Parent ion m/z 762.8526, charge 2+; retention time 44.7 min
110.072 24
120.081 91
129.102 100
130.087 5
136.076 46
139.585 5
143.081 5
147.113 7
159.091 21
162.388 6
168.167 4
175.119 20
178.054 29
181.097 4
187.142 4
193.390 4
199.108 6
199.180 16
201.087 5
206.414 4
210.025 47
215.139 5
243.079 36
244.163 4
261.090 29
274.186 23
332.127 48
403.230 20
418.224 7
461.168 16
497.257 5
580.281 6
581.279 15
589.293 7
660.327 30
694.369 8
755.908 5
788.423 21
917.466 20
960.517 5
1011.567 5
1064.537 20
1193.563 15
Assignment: (+42.01)-SMAEFEKAADEVR (confident, 99%)
Calculated mass: 1523.6926 Da
Bonds covered: 10 of 12
From protein: Acyl-CoA-binding protein (ACBP, B5X5W4)
Observed mass: 1523.691 Da
Residues the ladder does not order: S1-M2, A9-D10
Fragment ions:
110.072 24 ?
120.081 91 imm(F)
129.102 100 ?
130.087 5 ?
136.076 46 ?
139.585 5 ?
143.081 5 internal AA
147.113 7 ?
159.091 21 ?
162.388 6 ?
168.167 4 ?
175.119 20 y1
178.054 29 ?
181.097 4 ?
187.142 4 ?
193.390 4 ?
199.108 6 ?
199.180 16 ?
201.087 5 internal AE
206.414 4 ?
210.025 47 ?
215.139 5 ?
243.079 36 b2-H2O
244.163 4 ?
261.090 29 b2
274.186 23 y2
332.127 48 b3
403.230 20 y3
418.224 7 ?
461.168 16 b4
497.257 5 ?
580.281 6 ?
581.279 15 ?
589.293 7 y5
660.327 30 y6
694.369 8 ?
755.908 5 ?
788.423 21 y7
917.466 20 y8
960.517 5 ?
1011.567 5 ?
1064.537 20 y9
1193.563 15 y10

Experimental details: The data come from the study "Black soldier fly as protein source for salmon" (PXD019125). Sample: Salmo salar. Conditions of this sample: material: skin mucus; time: 7 weeks of feeding. The protein sample was treated with trypsin for digestion. Instrument used: Q Exactive. Fragmentation used: HCD.